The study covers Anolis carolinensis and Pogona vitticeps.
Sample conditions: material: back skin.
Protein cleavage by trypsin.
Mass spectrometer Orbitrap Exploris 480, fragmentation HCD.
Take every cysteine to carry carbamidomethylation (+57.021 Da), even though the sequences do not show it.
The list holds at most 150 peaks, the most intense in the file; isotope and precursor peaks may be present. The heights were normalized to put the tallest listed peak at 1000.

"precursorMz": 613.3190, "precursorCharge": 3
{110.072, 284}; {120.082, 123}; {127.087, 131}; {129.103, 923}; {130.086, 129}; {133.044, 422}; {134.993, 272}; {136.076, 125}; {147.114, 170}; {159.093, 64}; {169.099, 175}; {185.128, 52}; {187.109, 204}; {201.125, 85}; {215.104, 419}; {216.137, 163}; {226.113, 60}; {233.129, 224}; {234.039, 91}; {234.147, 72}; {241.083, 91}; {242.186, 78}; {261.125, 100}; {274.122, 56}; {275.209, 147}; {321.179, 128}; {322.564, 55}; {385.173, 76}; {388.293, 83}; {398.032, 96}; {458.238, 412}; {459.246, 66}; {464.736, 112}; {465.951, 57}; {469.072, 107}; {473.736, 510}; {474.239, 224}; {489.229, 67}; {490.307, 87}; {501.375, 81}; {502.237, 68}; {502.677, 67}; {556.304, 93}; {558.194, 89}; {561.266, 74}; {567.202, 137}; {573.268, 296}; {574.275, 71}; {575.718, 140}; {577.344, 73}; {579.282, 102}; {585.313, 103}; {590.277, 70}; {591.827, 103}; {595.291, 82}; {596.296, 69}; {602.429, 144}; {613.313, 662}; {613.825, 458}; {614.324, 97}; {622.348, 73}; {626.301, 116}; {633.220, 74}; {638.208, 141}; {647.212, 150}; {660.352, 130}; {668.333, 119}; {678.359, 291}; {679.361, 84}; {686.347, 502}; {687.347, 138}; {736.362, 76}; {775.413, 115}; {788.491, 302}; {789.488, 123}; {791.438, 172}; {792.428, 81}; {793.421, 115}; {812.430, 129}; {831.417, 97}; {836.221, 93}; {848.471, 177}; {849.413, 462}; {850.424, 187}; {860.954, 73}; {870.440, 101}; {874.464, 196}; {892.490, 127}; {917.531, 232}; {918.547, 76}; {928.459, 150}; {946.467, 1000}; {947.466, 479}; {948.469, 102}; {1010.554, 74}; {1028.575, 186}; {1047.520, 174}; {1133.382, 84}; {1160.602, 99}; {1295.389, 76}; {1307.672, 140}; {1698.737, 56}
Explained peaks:
  110.072 imm H
  120.082 imm F
  129.103 y1-H2O
  130.086 y1-NH3
  136.076 imm Y
  147.114 y1
  187.109 a2
  215.104 b2
  216.137 y2-H2O
  233.129 int PY-CO
  234.147 y2
  261.125 int PY
  321.179 y3
  385.173 b4-H2O
  458.238 y4
  459.246 y4 iso1
  464.736 y8-H2O²⁺
  473.736 y8²⁺
  474.239 y8²⁺ iso1
  490.307 int KFLT
  573.268 y5
  574.275 y5 iso1
  626.301 int PYLDH
  668.333 y6-H2O
  678.359 b6
  679.361 b6 iso1
  686.347 y6
  687.347 y6 iso1
  791.438 b7
  812.430 y14²⁺
  831.417 y7-H2O
  849.413 y7
  850.424 y7 iso1
  874.464 b8-H2O
  892.490 b8
  928.459 y8-H2O
  946.467 y8
  947.466 y8 iso1
  948.469 y8 iso2
  1047.520 y9
  1160.602 y10
  1307.672 y11
Peptide call: VDTSKFLTPYLDHSSK
Confidence: very strong
PTMs: none
Theoretical neutral mass: 1836.9258 Da
Precursor mass error: +5.1 ppm
Cleavages seen: 12 of 15
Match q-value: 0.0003
Protein: Nebulin isoform X1 (NEB, A0ABM5F1Q5)
Residues: 74-89
Organism: Pogona vitticeps
Residues the ladder does not order: V1-D2, T3-K5